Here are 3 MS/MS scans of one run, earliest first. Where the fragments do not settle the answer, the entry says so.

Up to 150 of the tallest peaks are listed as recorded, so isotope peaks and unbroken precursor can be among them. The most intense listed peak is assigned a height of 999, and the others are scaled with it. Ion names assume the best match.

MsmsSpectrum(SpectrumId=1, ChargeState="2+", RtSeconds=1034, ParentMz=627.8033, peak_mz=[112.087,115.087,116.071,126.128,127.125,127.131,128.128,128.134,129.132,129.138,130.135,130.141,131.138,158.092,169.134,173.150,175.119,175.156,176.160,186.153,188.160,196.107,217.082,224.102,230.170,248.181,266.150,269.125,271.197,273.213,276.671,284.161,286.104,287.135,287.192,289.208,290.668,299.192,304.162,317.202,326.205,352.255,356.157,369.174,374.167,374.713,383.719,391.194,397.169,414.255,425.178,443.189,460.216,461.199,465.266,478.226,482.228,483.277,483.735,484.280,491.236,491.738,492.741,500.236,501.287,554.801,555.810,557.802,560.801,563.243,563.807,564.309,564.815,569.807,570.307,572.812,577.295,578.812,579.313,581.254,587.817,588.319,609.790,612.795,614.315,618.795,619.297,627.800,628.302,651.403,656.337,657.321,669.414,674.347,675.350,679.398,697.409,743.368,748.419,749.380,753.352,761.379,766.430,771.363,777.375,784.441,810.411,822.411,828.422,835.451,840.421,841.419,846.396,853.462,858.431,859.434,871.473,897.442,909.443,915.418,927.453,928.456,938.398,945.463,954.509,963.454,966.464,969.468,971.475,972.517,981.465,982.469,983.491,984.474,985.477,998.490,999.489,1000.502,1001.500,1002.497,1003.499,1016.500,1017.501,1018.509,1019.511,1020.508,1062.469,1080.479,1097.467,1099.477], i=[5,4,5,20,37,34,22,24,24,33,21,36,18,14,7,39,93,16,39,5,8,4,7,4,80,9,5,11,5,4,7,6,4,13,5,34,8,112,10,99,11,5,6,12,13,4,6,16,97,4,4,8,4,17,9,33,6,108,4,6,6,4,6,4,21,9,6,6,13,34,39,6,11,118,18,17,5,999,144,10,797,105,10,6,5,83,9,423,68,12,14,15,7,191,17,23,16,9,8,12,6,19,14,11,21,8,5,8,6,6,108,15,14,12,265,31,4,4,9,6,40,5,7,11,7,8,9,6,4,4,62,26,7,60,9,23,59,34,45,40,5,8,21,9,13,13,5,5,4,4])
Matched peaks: y1 +R 175.119, y2 +E 304.162, y3 +S 391.194, y4 +S 478.226, y5 +V 577.295, y6 +P 674.347, y7 +S 761.379, y8 +P 858.431, b1 +(+229.16)-S(+79.97) 397.169, b3 +PS 581.254, b5 +PV 777.375, b8 +SSE 1080.479, y1-NH3 158.092, y2-NH3 287.135, y3-NH3 374.167, y4-H2O 460.216, y4-NH3 461.199, y6-H2O 656.337, y6-NH3 657.321, y7-H2O 743.368, y8-H2O 840.421, b3-H3PO4 483.277, b3-H2O 563.243, b5-H3PO4 679.398, b6-H3PO4 766.430, b6-H2O 846.396, b7-H3PO4 853.462, b8-H2O 1062.469, a1 369.174, a5 749.380, parent-H3PO4^2 578.812, parent-H2O^2 618.795, parent^2 627.800, int SE 217.082, int SPV-H2O 266.150, int SPV 284.161, int PVSSE 500.236, imm R-NH3 112.087, tag ion 230.170, reporter ion 126.128, reporter ion 127.125, reporter ion 127.131, reporter ion 128.128, reporter ion 128.134, reporter ion 129.132, reporter ion 129.138, reporter ion 130.135, reporter ion 130.141, reporter ion 131.138, b3-H3PO4+i 484.280, parent-H3PO4^2+i 579.313, parent-H2O^2+i 619.297, parent^2+i 628.302, y6+i 675.350, y8-H2O+i 841.419, y8+i 859.434
Plausible peptides:
#1 (+229.16)-S(+79.97)PSPVSSER (99%)
Precursor mass error: +5.1 ppm
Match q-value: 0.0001
Protein: Titin (Ttn, A2ASS6)
Protein positions: 34107-34115
Neutral mass: 1253.592 Da

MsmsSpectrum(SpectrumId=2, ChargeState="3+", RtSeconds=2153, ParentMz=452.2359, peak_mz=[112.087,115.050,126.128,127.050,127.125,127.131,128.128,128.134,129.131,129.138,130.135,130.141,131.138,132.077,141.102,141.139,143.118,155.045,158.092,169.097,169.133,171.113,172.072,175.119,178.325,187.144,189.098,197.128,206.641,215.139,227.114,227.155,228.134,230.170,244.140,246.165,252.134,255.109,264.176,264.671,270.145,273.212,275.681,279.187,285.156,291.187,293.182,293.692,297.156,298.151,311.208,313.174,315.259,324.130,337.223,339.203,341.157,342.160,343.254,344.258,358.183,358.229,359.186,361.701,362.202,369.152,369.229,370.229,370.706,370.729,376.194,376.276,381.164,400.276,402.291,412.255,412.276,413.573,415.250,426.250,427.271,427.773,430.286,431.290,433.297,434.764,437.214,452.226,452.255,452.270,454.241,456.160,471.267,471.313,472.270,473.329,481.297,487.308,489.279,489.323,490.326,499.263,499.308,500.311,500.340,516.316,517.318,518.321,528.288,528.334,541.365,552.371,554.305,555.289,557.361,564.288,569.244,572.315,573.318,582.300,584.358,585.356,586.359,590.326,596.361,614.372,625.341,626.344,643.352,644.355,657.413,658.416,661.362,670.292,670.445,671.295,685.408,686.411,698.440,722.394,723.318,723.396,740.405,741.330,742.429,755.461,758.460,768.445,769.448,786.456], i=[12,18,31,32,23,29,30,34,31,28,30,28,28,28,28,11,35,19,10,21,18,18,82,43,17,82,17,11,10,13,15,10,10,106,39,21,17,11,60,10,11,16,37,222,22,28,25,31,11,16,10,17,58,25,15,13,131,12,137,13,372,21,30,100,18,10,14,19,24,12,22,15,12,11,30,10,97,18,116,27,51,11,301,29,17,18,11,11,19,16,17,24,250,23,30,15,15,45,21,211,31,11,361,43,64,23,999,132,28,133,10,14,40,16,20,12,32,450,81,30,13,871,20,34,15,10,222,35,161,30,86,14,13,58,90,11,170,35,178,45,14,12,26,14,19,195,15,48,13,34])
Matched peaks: y1 +R 175.119, y3 +NS(+79.97) 456.160, y4 +L 569.244, y5 +T 670.292, y6 +A 741.330, b1 +(+229.16)-L 343.254, b2 +S 430.286, b3 +S 517.318, b4 +P 614.372, b5 +A 685.408, b6 +T 786.456, y1-NH3 158.092, y2-H3PO4 244.140, y3-H3PO4 358.183, y4-H3PO4 471.267, y5-H3PO4 572.315, y6-H3PO4 643.352, y6-H2O 723.318, y7-H3PO4 740.405, y7-H3PO4^2 370.706, b2-H2O 412.276, b3-H2O 499.308, b4-H2O 596.361, b6-H2O 768.445, a1 315.259, a2 402.291, a3 489.323, a5 657.413, a6 758.460, int PA-CO 141.102, int PA 169.097, int TL-CO 187.144, int TL-H2O 197.128, int TL 215.139, int LN 228.134, int PAT-H2O 252.134, int PAT 270.145, imm R-NH3 112.087, tag ion 230.170, reporter ion 126.128, reporter ion 127.125, reporter ion 127.131, reporter ion 128.128, reporter ion 128.134, reporter ion 129.131, reporter ion 129.138, reporter ion 130.135, reporter ion 130.141, reporter ion 131.138, b1+i 344.258, y3-H3PO4+i 359.186, b2+i 431.290, y4-H3PO4+i 472.270, a3+i 490.326, b3-H2O+i 500.311, b3+i 518.321, y5-H3PO4+i 573.318, y6-H3PO4+i 644.355, a5+i 658.416, y5+i 671.295, b5+i 686.411, b6-H2O+i 769.448
Plausible peptides:
#1 (+229.16)-LSSPATLNS(+79.97)R (99%)
Precursor mass error: +0.2 ppm
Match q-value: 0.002
Protein: Trypsin (P00761)
Protein positions: 98-107
Neutral mass: 1353.686 Da

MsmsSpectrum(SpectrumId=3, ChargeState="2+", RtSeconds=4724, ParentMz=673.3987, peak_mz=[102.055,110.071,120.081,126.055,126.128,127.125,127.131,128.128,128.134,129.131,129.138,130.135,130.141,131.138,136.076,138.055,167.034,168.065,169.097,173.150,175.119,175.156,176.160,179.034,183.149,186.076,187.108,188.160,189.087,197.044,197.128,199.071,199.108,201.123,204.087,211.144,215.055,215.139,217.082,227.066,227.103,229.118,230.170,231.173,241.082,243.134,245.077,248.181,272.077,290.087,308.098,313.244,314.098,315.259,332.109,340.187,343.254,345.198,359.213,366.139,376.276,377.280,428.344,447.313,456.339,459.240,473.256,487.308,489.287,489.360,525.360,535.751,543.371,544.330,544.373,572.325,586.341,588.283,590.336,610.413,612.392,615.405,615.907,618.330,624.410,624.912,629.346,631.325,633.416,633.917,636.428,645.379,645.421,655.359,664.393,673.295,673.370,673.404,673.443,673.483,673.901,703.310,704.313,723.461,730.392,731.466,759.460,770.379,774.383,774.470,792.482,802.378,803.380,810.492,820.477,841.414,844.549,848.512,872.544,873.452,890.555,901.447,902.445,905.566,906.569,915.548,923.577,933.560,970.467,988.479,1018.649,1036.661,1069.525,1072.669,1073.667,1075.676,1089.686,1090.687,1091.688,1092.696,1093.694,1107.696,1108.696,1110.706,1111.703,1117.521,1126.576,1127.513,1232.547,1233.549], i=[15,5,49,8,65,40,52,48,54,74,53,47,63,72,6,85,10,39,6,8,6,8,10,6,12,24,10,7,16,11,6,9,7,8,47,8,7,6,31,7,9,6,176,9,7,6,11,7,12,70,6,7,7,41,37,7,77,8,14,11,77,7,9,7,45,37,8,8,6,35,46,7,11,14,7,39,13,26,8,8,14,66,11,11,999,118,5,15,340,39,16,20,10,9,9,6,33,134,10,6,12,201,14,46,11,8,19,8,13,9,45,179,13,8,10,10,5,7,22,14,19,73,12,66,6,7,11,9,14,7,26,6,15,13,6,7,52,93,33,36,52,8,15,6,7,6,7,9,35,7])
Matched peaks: y1 +K(+229.16) 376.276, y2 +L 489.360, y3 +F 636.428, y4 +S 723.461, b1 +(+229.16)-L 343.254, b2 +L 456.339, y5-H3PO4 792.482, y6-H3PO4 905.566, b3-H3PO4 525.360, b4-H3PO4 612.392, b5-H3PO4 759.460, b6-H3PO4 872.544, a1 315.259, a2 428.344, parent-H3PO4^2 624.410, parent-H2O^2 664.393, parent^2 673.404, imm F 120.081, tag ion 230.170, reporter ion 126.128, reporter ion 127.125, reporter ion 127.131, reporter ion 128.128, reporter ion 128.134, reporter ion 129.131, reporter ion 129.138, reporter ion 130.135, reporter ion 130.141, reporter ion 131.138, tag ion+i 231.173, y1+i 377.280, parent-H3PO4^2+i 624.912, parent^2+i 673.901, y6-H3PO4+i 906.569
Plausible peptides:
#1 (+229.16)-LLS(+79.97)SFLK(+229.16) (75%)
#2 (+229.16)-LIS(+79.97)SFLK(+229.16) (20%)
#3 (+229.16)-LLSS(+79.97)FLK(+229.16) (5%)
Neutral mass: 1344.783 Da

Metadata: The specimen is from Mus musculus. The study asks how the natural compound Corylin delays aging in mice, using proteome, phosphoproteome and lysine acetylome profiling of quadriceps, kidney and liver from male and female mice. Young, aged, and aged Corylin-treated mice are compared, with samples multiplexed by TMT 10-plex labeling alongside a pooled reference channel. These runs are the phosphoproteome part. Sample details: strain: C57BL/6J; material: quadriceps muscle; extract: TiO2 phosphopeptide enrichment (acetyl-lysine flow-through); sex: male; mixed groups: young, aged, aged + Corylin, pooled reference. Proteins were cut into peptides with trypsin. Instrument used: Orbitrap Fusion Lumos.